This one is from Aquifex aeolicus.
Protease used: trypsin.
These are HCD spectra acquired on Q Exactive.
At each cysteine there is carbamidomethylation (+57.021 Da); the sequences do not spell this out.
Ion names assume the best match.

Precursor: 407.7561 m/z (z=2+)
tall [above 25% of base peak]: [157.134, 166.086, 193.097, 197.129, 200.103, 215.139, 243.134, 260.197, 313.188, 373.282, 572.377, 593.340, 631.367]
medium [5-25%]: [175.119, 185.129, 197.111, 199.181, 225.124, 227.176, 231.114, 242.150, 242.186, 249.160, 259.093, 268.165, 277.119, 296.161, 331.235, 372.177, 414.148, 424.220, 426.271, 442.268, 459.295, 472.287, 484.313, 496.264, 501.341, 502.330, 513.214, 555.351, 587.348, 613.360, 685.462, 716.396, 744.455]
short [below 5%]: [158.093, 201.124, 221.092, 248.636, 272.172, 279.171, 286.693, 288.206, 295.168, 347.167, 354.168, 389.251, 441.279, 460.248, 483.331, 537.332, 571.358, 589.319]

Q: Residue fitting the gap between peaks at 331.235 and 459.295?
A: Peak-to-peak difference 128.060; matches glutamine (Q), residue mass 128.059.

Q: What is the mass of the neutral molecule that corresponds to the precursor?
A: Neutral mass: 813.498 Da; formula: (m/z − 1.00728) × 2.

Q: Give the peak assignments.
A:
215.139 → a2
572.377 → y5
260.197 → y2
313.188 → internal LQA
243.134 → b2
225.124 → b2-H2O
331.235 → y3
442.268 → y4-NH3
459.295 → y4
242.186 → y2-H2O
555.351 → y5-NH3
426.271 → internal ILQA
685.462 → y6
286.693 → y5 2+

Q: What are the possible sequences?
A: EILQALK (near certain)

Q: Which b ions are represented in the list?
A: b2.